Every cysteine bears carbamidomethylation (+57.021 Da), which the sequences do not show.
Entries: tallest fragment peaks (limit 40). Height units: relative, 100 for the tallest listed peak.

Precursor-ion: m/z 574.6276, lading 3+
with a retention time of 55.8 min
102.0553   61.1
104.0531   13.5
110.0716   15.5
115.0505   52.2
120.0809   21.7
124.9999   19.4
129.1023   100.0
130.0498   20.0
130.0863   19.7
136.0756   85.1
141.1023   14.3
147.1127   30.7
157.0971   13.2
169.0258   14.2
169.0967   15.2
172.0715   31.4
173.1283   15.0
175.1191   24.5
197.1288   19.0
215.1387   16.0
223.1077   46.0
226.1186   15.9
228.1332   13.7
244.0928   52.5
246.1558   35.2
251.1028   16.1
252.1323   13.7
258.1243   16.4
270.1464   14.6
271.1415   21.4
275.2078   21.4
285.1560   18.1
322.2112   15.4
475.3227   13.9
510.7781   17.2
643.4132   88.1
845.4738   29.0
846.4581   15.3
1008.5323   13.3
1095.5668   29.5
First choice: GGELNGVSYSDPATVKK
Posterior probability: 0.99
Chemical formula: C74H120N20O27; Monoisotopic mass: 1720.8632 Da; Cleavages seen: 9 of 16; Source protein: Photosystem II CP47 reaction center protein (psbB, P56777); Protein positions: 403-419; Neutral mass: 1720.861 Da
Peak identities: imm(E) (102.06) | b2 (115.05) | y1-H2O (129.10) | y1-NH3 (130.09) | imm(Y) (136.08) | int(PA-CO) (141.10) | y1 (147.11) | int(GV) (157.10) | int(PA) (169.10) | int(NG) (172.07) | int(SY-CO) (223.11) | int(LN) (228.13) | b3 (244.09) | int(SY) (251.10) | int(PAT-H2O) (252.13) | int(PAT) (270.15) | int(NGV) (271.14) | y2 (275.21) | int(LNG) (285.16) | y6++ (322.21) | y4 (475.32) | y6 (643.41) | y8 (845.47) | y9 (1008.53) | y10 (1095.57)

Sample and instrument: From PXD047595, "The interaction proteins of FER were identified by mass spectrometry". Source species: Arabidopsis thaliana. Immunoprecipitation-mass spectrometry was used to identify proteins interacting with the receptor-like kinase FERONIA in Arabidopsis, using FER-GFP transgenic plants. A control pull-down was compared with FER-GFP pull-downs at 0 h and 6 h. Recorded for this sample: genotype: FER-GFP transgenic; treatment: FER-GFP pull-down. Protease for the digest: trypsin. How were the spectra acquired? On Q Exactive Plus, using HCD.